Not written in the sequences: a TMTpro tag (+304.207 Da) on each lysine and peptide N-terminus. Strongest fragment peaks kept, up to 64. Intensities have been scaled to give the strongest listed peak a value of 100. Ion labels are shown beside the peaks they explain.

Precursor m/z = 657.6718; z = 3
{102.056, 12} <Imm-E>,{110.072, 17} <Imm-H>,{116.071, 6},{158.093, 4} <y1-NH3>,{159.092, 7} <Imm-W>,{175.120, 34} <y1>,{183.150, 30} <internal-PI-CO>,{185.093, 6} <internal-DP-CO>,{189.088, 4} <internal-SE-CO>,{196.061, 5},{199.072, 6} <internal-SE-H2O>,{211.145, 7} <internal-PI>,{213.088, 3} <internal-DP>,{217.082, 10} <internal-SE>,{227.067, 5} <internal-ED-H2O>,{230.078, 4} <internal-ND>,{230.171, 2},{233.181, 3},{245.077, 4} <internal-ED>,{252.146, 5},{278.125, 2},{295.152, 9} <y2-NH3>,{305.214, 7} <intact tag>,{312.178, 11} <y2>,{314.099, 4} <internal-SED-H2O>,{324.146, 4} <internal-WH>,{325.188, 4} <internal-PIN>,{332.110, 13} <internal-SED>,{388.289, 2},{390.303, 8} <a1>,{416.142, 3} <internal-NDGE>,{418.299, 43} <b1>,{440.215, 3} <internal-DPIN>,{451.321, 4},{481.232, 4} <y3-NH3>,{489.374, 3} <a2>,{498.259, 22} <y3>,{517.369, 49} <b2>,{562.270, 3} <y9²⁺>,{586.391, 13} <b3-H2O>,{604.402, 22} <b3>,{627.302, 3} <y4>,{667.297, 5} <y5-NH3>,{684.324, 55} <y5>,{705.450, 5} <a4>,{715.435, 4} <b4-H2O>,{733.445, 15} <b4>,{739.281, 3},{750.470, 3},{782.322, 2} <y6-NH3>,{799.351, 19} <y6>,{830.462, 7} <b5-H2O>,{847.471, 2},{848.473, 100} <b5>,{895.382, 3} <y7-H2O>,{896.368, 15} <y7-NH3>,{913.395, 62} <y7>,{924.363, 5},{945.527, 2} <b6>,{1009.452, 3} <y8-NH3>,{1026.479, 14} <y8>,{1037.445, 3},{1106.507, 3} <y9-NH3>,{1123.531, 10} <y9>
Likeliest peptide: LVSEDPINDGEWHR
Match confidence: high, 99%
Molecular formula: C80[13C]7H132N22[15N]2O28 | Bonds covered: 13 of 13 | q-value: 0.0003 | Protein's organism: Mus musculus | Residues whose order the peaks leave open: none

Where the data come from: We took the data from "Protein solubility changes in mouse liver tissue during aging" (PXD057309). Source organism: Mus musculus. The study examines how protein solubility changes in mouse liver with age, profiling soluble and insoluble (insolubilome) protein fractions. Liver tissue fractions from mice of different ages were TMT 18-plex labelled, pooled and fractionated, so each run holds all conditions. Sample details: run type: fraction series; material: liver; fraction: 22. Proteins were proteolysed with trypsin. Instrument: Orbitrap Exploris 480; fragmentation: HCD.